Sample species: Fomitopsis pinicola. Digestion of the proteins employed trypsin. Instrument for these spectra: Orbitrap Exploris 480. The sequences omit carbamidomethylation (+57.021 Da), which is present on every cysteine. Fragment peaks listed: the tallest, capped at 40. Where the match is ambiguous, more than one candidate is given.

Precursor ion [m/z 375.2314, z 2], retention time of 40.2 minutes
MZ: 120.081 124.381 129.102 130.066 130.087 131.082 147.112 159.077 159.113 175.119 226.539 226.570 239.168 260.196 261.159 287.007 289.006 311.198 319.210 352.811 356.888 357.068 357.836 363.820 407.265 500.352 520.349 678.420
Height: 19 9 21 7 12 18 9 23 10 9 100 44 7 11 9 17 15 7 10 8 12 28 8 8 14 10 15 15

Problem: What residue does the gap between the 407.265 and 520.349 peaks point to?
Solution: The spacing comes out at 113.084. That corresponds to leucine or isoleucine (L/I), residue mass 113.084.

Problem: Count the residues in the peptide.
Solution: It contains 7 residues.

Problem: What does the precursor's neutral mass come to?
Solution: 748.448 Da, obtained as 2 × (m/z − 1.00728).

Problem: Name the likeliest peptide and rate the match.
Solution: ASALFLK
Probability correct: 0.99

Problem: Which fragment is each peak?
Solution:
- imm(F), 120.081
- y1-H2O, 129.102
- y1-NH3, 130.087
- a2, 131.082
- y1, 147.112
- b2, 159.077
- y2, 260.196
- y3, 407.265
- y4, 520.349
- y6, 678.420